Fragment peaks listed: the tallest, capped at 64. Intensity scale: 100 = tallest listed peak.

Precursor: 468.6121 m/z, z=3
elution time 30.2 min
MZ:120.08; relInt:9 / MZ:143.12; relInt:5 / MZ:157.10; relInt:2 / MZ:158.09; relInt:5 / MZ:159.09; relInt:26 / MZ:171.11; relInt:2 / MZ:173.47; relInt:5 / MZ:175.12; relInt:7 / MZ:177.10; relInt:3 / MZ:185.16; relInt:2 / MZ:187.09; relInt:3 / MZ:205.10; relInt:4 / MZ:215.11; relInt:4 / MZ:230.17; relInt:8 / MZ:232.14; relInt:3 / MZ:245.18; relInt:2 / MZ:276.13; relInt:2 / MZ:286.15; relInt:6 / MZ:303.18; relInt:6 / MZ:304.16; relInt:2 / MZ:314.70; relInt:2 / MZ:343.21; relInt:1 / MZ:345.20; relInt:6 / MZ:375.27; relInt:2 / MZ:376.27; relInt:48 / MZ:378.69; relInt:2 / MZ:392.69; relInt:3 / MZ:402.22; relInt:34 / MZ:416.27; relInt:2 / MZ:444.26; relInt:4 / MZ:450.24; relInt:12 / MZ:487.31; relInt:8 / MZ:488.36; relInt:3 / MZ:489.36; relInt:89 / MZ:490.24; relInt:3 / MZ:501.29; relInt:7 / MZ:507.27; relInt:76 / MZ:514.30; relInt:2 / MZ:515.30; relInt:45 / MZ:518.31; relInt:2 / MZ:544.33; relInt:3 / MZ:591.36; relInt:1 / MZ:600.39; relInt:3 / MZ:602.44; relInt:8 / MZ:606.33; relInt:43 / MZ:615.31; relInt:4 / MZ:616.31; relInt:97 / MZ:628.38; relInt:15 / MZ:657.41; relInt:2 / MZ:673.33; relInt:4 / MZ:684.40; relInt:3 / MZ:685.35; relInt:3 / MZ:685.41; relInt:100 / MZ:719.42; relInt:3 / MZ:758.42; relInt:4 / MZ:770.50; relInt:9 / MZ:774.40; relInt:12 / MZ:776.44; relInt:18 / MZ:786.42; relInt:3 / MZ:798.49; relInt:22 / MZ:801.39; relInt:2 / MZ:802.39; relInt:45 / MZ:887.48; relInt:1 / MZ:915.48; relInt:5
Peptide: [TMT6plex]-GDIIGIVGFAGR
Confidence: secure, 99%
Modified residues: a TMT 6/10/11-plex tag on the N-terminus
Calculated mass: 1402.8135 Da
Precursor error: +0.7 ppm
Matched intensity: 53%
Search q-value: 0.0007
Observed mass: 1402.814 Da
Stretches of unproven order: G1-D2
Annotation:
| m/z | ion |
|---|---|
| 120.08 | immonium F |
| 143.12 | internal IG-28 |
| 157.10 | internal VG |
| 158.09 | y1-17 |
| 171.11 | internal IG |
| 175.12 | y1 |
| 177.10 | internal GF-28 |
| 205.10 | internal GF |
| 215.11 | y2-17 |
| 230.17 | tag ion |
| 232.14 | y2 |
| 276.13 | internal GFA |
| 286.15 | y3-17 |
| 303.18 | y3 |
| 304.16 | internal VGF |
| 402.22 | b2 |
| 450.24 | y4 |
| 487.31 | a3 |
| 490.24 | y5-17 |
| 507.27 | y5 |
| 515.30 | b3 |
| 600.39 | a4 |
| 606.33 | y6 |
| 628.38 | b4 |
| 657.41 | a5 |
| 685.41 | b5 |
| 719.42 | y7 |
| 770.50 | a6 |
| 776.44 | y8 |
| 798.49 | b6 |

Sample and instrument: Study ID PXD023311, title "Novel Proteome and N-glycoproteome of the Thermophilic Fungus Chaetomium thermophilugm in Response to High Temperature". This sample is of Thermochaetoides thermophila origin. Sample details: strain: CGMCC 3.17990; material: mycelium; medium: CCM medium; time: 3 days growth; temperature: 30, 50 and 55 °C mixed in one TMT set; fraction: 5. Cleaved with trypsin. The spectra come from Q Exactive Plus, and fragmentation was by HCD.